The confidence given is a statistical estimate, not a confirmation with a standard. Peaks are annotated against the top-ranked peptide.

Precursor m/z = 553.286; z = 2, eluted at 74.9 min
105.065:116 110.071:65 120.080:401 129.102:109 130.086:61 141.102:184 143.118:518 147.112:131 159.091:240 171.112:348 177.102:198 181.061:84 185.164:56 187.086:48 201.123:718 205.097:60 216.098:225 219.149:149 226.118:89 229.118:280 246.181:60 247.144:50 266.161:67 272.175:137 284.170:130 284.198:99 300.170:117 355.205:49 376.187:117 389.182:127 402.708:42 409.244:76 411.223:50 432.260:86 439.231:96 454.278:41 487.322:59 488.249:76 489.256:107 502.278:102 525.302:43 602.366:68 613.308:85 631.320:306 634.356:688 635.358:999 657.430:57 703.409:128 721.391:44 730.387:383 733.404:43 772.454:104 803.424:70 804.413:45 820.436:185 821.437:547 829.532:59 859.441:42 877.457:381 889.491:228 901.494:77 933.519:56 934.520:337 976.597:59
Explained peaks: 147.112 (y1 +K) | 284.170 (y2 +H) | 355.205 (y3 +A) | 502.278 (y4 +F) | 631.320 (y5 +E) | 730.387 (y6 +V) | 877.457 (y7 +F) | 439.231 (y7^2) | 229.118 (b2 +DL) | 376.187 (b3 +F) | 129.102 (y1-H2O) | 130.086 (y1-NH3) | 266.161 (y2-H2O) | 613.308 (y5-H2O) | 859.441 (y7-H2O) | 201.123 (a2) | 110.071 (immonium H) | 120.080 (immonium F)
Leading candidate: DLFVEFAHK
Estimated probability: 99%
Also possible: -
Modifications: none
Formula: C53H76N12O14
Calculated monoisotopic mass: 1104.5604 Da
Explained intensity: 33%
Bond coverage: 7 of 8
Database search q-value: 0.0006
From protein: Spectrin alpha chain, erythrocytic 1 (SPTA1, P02549)
Position in protein: 2043-2051
Species: Homo sapiens

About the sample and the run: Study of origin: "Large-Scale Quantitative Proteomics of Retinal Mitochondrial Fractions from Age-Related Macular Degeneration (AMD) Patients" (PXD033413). The sample derives from Homo sapiens. The sample: material: retinal pigment epithelium, organelle-enriched fraction; clinical group: early AMD (Minnesota Grading System stage 2). enzyme=trypsin. MS used: Orbitrap Fusion Lumos.